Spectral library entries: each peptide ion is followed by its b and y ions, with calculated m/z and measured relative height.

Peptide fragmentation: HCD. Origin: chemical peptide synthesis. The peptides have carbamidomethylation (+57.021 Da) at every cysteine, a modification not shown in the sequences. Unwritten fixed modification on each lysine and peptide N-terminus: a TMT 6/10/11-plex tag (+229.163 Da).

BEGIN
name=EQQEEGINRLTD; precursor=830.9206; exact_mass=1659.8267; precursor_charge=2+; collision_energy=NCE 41
m/z:235.092, rel:10, ion:y2 / m/z:359.213, rel:60, ion:b1 / m/z:487.271, rel:43, ion:b2 / m/z:615.330, rel:39, ion:b3 /
m/z:618.321, rel:9, ion:y5 / m/z:657.336, rel:26, ion:b9²⁺ / m/z:713.878, rel:5, ion:b10²⁺ / m/z:731.405, rel:5, ion:y6 /
m/z:744.373, rel:54, ion:b4 / m/z:764.402, rel:6, ion:b11²⁺ / m/z:788.426, rel:50, ion:y7 / m/z:873.415, rel:53, ion:b5 /
m/z:917.469, rel:28, ion:y8 / m/z:930.437, rel:100, ion:b6 / m/z:1043.521, rel:29, ion:b7 / m/z:1046.511, rel:16, ion:y9 /
m/z:1157.564, rel:30, ion:b8 / m/z:1174.570, rel:28, ion:y10 / m/z:1302.628, rel:21, ion:y11
END

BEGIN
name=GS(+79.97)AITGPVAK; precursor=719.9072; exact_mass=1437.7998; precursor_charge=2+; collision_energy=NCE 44
m/z:287.192, rel:55, ion:b1 / m/z:376.276, rel:100, ion:y1 / m/z:447.313, rel:69, ion:y2 / m/z:454.190, rel:5, ion:b2 /
m/z:546.381, rel:5, ion:y3 / m/z:643.434, rel:38, ion:y4 / m/z:700.456, rel:45, ion:y5 / m/z:801.503, rel:35, ion:y6 /
m/z:914.587, rel:7, ion:y7
END

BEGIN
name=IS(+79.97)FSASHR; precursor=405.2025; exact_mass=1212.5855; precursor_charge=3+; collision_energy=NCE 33
m/z:156.593, rel:8, ion:y2²⁺ / m/z:175.119, rel:38, ion:y1 / m/z:200.109, rel:19, ion:y3²⁺ / m/z:235.627, rel:15, ion:y4²⁺ /
m/z:279.143, rel:10, ion:y5²⁺ / m/z:312.178, rel:24, ion:y2 / m/z:343.254, rel:22, ion:b1 / m/z:399.210, rel:100, ion:y3 /
m/z:470.247, rel:68, ion:y4 / m/z:510.253, rel:3, ion:b2 / m/z:557.279, rel:30, ion:y5 / m/z:657.321, rel:1, ion:b3
END

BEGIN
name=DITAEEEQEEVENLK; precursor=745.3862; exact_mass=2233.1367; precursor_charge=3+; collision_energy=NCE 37
m/z:345.197, rel:12, ion:b1 / m/z:376.276, rel:100, ion:y1 / m/z:458.281, rel:15, ion:b2 / m/z:489.360, rel:29, ion:y2 /
m/z:559.329, rel:23, ion:b3 / m/z:603.403, rel:33, ion:y3 / m/z:630.366, rel:32, ion:b4 / m/z:732.445, rel:44, ion:y4 /
m/z:759.409, rel:55, ion:b5 / m/z:831.514, rel:17, ion:y5 / m/z:888.451, rel:54, ion:b6 / m/z:960.556, rel:9, ion:y6 /
m/z:1017.494, rel:32, ion:b7 / m/z:1089.599, rel:9, ion:y7 / m/z:1145.552, rel:9, ion:b8 / m/z:1274.595, rel:5, ion:b9 /
m/z:1403.638, rel:6, ion:b10
END